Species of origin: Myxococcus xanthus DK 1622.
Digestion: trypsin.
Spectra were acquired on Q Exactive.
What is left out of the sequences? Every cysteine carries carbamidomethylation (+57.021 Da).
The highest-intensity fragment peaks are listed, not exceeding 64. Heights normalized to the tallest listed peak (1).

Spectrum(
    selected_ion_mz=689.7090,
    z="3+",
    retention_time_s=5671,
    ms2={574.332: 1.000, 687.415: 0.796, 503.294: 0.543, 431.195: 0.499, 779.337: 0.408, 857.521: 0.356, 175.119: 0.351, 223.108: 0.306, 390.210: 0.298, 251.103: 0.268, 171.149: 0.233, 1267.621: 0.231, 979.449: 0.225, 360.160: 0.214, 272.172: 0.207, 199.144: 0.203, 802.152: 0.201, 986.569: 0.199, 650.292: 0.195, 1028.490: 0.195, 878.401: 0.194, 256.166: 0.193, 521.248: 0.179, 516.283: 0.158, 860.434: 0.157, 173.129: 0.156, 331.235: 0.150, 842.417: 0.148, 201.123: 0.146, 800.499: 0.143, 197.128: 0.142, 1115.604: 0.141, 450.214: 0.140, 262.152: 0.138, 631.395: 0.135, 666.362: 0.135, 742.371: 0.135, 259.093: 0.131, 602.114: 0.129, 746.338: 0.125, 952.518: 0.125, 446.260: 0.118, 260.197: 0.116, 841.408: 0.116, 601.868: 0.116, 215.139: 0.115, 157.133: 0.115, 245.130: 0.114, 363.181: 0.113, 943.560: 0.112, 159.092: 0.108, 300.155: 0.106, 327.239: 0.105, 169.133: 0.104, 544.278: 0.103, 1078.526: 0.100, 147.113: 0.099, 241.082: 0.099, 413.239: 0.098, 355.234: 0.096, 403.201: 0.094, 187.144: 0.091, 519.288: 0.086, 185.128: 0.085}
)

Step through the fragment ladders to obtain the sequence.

A precursor at m/z 689.7090 with charge 3+ means a neutral mass of 2066.105 Da.

The y series is read from the C-terminus and starts from water plus a proton (19.018):
y1 175.119: +156.101 = R
y2 262.152: +87.033 = S
y3 390.210: +128.058 = Q
y4 503.294: +113.084 = L/I
y5 574.332: +71.038 = A
y6 687.415: +113.083 = L/I
y7 800.499: +113.084 = L/I
y8 857.521: +57.022 = G
y9 986.569: +129.048 = E
y10 1115.604: +129.035 = E
The last y ion falls 951.51 short of MH+, which corresponds to an unresolved gap

b series, reading in from the N-terminus, initial value a proton (1.007):
b2 199.144: +198.137 = maybe V + V
b3 256.166: +57.022 = G
b4 355.234: +99.068 = V
b? 742.371: +387.137 = an unresolved gap
b? 952.518: +210.147 = maybe L/I + P; order not shown
b? 1267.621: +315.103 = maybe E + W; order not shown

From these steps alone: [198.137 Da]GV[387.137 Da][210.147 Da]EEGLLALQSR. I and L are not distinguished.

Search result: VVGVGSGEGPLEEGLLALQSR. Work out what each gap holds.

- VV: calculated 198.137, observed 198.137
- GSGEG: calculated 387.139, observed 387.137
- PL: calculated 210.137, observed 210.147
The whole peptide comes to 2066.101 Da, against 2066.105 measured.

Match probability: 99%
Peak identities: y5 574.332, y6 687.415, y4 503.294, y8 857.521, y1 175.119, y3 390.210, a2 171.149, b14 1267.621, b2 199.144, y9 986.569, b3 256.166, y7 800.499, y10 1115.604, y2 262.152, b9 742.371, internal-EE 259.093, b11 952.518, internal-LA-CO 157.133, internal-EGL 300.155, a4 327.239, internal-EE-H2O 241.082, internal-EGLL 413.239, b4 355.234, internal-LA 185.128
Probably co-isolated: LTEECLLQVTVEEASGMR (3+, m/z 689.00): b2 215.139, y3 363.181, y4 450.214, y5 521.248, y6 650.292, b6 746.338, y7 779.337, y8 878.401, y9 979.449, y10 1078.526